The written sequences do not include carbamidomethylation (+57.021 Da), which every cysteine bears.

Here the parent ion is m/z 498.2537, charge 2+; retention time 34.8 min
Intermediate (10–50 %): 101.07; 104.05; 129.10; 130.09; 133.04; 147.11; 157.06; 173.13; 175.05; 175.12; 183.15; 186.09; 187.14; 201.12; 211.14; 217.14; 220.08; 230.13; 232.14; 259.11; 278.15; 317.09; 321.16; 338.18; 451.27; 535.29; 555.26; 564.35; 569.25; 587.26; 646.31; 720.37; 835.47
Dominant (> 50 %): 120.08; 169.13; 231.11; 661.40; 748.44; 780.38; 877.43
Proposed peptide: CSSPLIYR (prob. 99%)
PTMs: only the fixed ones | Formula: C43H70N12O13S | Intensity explained: 31% | Bond coverage: 7 of 7 | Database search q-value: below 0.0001
Ion assignments: 133.04 -> a1 | 175.12 -> y1 | 220.08 -> a2 | 317.09 -> b3-H2O | 321.16 -> y2-NH3 | 338.18 -> y2 | 451.27 -> y3 | 564.35 -> y4 | 661.40 -> y5 | 748.44 -> y6 | 835.47 -> y7

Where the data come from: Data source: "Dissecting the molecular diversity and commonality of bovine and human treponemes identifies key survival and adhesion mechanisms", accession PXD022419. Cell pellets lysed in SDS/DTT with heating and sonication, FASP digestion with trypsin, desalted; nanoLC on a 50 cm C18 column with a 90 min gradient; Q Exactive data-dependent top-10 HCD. Sample details: material: cell pellet. The proteins had been digested by trypsin. MS used: Q Exactive.